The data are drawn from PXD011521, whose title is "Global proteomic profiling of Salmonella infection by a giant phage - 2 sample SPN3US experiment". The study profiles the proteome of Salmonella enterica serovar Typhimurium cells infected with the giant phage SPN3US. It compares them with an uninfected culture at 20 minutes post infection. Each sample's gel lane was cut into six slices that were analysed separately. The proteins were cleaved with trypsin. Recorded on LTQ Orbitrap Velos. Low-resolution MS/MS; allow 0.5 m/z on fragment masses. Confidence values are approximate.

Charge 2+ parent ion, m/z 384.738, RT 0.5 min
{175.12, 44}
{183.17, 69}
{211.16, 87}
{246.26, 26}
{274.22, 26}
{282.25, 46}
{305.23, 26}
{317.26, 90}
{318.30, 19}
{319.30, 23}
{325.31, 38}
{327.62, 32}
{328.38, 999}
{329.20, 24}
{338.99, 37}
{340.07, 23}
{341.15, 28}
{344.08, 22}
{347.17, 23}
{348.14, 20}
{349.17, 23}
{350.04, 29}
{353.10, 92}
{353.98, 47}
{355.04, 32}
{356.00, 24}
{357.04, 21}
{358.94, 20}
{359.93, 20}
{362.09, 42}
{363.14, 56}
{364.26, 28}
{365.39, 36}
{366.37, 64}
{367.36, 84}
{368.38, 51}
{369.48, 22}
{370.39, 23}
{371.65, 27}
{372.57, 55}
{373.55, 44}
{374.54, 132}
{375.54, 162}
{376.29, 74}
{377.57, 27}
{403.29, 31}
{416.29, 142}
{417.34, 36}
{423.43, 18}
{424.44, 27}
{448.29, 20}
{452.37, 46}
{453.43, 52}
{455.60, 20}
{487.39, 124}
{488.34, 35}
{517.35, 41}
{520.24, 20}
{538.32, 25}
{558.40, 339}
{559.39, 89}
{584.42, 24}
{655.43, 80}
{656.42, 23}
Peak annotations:
175.12 → y1
246.26 → y2
317.26 → y3
416.29 → y4
487.39 → y5
558.40 → y6
655.43 → y7
328.38 → y7++
211.16 → b2
282.25 → b3
452.37 → b5
183.17 → a2
375.54 → parent-H2O++
417.34 → y4 iso1
488.34 → y5 iso1
559.39 → y6 iso1
656.42 → y7 iso1
ID: LPAAVAAR (confidence 0.99)
Molecular formula: C34H61N11O9; Theoretical neutral mass: 767.4654 Da; Bond coverage: 7 of 7